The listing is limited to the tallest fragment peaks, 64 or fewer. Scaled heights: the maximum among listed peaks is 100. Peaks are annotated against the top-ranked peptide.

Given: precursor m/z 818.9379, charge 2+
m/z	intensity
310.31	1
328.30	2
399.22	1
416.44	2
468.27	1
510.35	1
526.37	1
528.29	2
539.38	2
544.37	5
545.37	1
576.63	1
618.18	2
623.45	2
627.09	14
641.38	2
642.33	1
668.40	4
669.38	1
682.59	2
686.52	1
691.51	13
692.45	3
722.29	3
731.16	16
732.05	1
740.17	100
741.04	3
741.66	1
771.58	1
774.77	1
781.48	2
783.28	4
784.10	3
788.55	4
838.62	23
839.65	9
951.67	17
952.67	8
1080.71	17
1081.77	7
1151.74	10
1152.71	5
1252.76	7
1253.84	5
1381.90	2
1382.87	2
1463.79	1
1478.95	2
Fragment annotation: y4 at 544.37; y5 +F at 691.51; y6 +F at 838.62; y7 +I at 951.67; y8 +E at 1080.71; y9 +A at 1151.74; y10 +T at 1252.76; y10++ at 627.09; y12++ +PE at 740.17; y12-H2O++ at 731.16; b5-H2O at 468.27; b7-H2O at 668.40; b8-H2O at 781.48; y4 isotope at 545.37; b7-H2O isotope at 669.38; y5 isotope at 692.45; y6 isotope at 839.65; y7 isotope at 952.67; y8 isotope at 1081.77; y9 isotope at 1152.71; y10 isotope at 1253.84
Assignment: ASPETAEIFFQKLR
Chance of being right: 0.99
Molecular formula: C75H117N19O22; Calculated mass: 1635.8621 Da; Error: -0.5 ppm; Matched intensity: 84%; Backbone bonds with an ion: 8 of 13; Precursor neutral mass: 1635.861 Da; Order taken from the database: A1-S2, P3-E4, Q11-R14

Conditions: The material is from Gallus gallus. Sperm protein content of fertile (fertility above 70%) and subfertile (below 40%) meat-type roosters was compared by label-free GeLC-MS/MS. The aim was to find proteins linked to sperm fertilizing ability. Sample conditions: material: spermatozoa. Proteins were proteolysed with trypsin. Instrument: LTQ Orbitrap Velos. Fragment tolerance: 0.5 m/z.